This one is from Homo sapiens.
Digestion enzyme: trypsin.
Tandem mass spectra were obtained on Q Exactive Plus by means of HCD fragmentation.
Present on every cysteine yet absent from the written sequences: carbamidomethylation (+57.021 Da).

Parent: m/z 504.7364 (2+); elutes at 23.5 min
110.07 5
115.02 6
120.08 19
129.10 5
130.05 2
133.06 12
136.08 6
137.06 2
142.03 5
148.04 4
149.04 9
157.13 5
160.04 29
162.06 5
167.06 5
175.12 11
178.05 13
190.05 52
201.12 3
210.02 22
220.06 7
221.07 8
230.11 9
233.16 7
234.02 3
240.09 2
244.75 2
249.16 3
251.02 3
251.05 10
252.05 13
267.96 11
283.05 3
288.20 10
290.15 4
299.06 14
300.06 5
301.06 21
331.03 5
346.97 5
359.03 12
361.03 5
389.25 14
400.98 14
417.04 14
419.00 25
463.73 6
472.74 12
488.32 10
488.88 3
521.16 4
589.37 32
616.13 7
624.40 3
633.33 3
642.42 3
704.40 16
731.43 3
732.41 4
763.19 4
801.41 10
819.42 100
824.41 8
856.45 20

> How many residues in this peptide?
8 residues long.

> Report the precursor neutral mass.
Applying (m/z − 1.00728) × 2 yields 1007.458 Da.

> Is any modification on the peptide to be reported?
Yes, modified as follows: acetylation on the N-terminus and oxidation on M1.

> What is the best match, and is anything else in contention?
(+42.01)-M(+15.99)DESSLLR, high

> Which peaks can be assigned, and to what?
[(162.06, "a1"), (175.12, "y1"), (190.05, "b1"), (288.20, "y2"), (472.74, "parent-CH4SO²⁺"), (488.32, "y4"), (521.16, "b4"), (704.40, "y6"), (801.41, "y7-H2O"), (819.42, "y7")]

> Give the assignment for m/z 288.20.
The annotation at m/z 288.20 is y2, which stands for the last 2 residues (LR), charge 1+.

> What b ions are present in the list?
b1 and b4.